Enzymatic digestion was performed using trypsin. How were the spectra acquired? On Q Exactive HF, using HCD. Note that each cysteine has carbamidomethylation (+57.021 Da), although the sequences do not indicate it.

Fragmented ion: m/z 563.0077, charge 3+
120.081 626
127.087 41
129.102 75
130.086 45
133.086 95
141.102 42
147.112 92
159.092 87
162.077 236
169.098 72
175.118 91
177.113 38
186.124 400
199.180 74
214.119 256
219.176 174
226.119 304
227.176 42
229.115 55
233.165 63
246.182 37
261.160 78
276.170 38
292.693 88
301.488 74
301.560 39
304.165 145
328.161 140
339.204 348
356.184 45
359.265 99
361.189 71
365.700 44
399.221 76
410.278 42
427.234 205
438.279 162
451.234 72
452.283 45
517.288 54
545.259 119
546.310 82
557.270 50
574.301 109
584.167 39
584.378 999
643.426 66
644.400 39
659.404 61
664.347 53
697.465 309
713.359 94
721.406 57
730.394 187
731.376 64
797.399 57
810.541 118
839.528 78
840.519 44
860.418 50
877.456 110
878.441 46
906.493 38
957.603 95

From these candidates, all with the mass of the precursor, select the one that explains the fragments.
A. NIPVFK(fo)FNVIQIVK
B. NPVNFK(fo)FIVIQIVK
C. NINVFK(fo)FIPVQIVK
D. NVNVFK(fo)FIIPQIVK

Answer: D
Count of matched b and y ions: 4 for A, 4 for B, 4 for C and 16 for D.

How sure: 90%
Identified fragments: {"120.081": "F immonium", "129.102": "y1-H2O+", "130.086": "y1-NH3+", "147.112": "y1+", "186.124": "a2+", "199.180": "int(II-CO)", "214.119": "b2+", "226.119": "int(PQ)", "227.176": "int(II)", "233.165": "int(FI-CO)", "246.182": "y2+", "261.160": "int(FI)", "276.170": "int(FK(fo)-CO)", "292.693": "y5++", "304.165": "int(FK(fo))", "328.161": "b3+", "339.204": "int(IPQ)", "359.265": "y3+", "361.189": "int(NVF)", "365.700": "b6++", "427.234": "b4+", "451.234": "int(FK(fo)F)", "557.270": "b5-NH3+", "574.301": "b5+", "584.378": "y5+", "697.465": "y6+", "713.359": "b6-NH3+", "721.406": "b12++", "730.394": "b6+", "810.541": "y7+", "860.418": "b7-NH3+", "877.456": "b7+", "957.603": "y8+"}